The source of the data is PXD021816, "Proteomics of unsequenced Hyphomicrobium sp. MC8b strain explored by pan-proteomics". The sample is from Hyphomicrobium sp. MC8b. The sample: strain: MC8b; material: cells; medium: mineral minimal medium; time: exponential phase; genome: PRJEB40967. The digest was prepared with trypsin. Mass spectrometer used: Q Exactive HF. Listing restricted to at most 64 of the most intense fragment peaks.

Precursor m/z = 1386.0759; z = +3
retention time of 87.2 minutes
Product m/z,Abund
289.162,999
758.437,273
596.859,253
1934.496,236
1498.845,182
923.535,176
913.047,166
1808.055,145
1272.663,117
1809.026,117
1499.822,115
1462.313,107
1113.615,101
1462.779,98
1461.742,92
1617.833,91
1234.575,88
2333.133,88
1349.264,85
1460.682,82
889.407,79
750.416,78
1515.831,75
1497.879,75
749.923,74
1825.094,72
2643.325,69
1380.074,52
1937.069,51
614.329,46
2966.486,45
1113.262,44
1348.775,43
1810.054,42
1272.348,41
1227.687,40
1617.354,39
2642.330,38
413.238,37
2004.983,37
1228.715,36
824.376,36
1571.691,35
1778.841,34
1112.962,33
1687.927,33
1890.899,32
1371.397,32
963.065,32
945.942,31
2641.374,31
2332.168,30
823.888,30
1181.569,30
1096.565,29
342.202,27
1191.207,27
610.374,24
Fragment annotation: y3 289.162, b3 342.202, b4 413.238, y11²⁺ 596.859, y6 614.329, y14-NH3²⁺ 749.923, y14²⁺ 758.437, b14²⁺ 823.888, b15²⁺ 889.407, y17²⁺ 913.047, y9 923.535, b16²⁺ 945.942, b11 1234.575, y34³⁺ 1272.348, y24²⁺ 1348.775, p-H2O³⁺ 1380.074, b13 1460.682, y14-H2O 1497.879, y14-NH3 1498.845, b28²⁺ 1617.354, y17-NH3 1808.055, y17 1825.094, b16 1890.899, b34²⁺ 1934.496, b20 2332.168, b23 2641.374
Peptide call: VIEAFMESGNRPEWMILTQVPVIPPELRPLVPLDGGR
Estimated probability: 0.90
Not ruled out: none
Formula: C189H303N49O52S2
Explained intensity: 64%
Cleavages seen: 13 of 36
Neutral mass: 4155.206 Da